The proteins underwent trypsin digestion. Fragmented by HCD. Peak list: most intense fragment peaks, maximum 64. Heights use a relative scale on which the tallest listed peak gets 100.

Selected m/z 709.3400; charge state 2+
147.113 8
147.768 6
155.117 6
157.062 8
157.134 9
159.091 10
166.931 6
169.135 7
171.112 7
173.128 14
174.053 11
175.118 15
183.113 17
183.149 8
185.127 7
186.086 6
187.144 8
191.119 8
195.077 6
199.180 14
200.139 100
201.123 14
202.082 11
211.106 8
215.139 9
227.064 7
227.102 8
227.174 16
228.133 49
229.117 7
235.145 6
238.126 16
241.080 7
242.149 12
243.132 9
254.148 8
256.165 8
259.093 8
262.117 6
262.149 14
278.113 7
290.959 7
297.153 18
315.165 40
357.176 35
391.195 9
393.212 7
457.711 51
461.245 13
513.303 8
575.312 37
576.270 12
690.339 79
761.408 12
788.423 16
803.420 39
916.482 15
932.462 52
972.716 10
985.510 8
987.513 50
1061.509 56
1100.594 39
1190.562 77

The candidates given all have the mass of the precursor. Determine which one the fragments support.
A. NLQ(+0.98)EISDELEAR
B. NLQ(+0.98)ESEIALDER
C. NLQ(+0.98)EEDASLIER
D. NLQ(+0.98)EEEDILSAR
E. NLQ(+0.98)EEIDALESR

E - NLQ(+0.98)EEIDALESR. b and y ions with a match: 6 for A, 6 for B, 7 for C, 7 for D and 11 for E.

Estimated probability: 90%
What each peak is: y(1)+ 175.118, y(2)+ 262.149, y(3)+ 391.195, y(5)+ 575.312, y(6)+ 690.339, y(7)+ 803.420, y(8)+ 932.462, y(9)+ 1061.509, y(10)+ 1190.562, b(2)+ 228.133, b(3)+ 357.176, y(7)-H2O++ 393.212, b(2)-NH3+ 211.106, a(2)+ 200.139, int(AL-CO) 157.134, int(AL) 185.127, int(ID-CO) 201.123, int(LQ(+0.98)-CO) 215.139, int(ID) 229.117, int(Q(+0.98)E-H2O) 241.080, int(LQ(+0.98)) 243.132, int(Q(+0.98)E) 259.093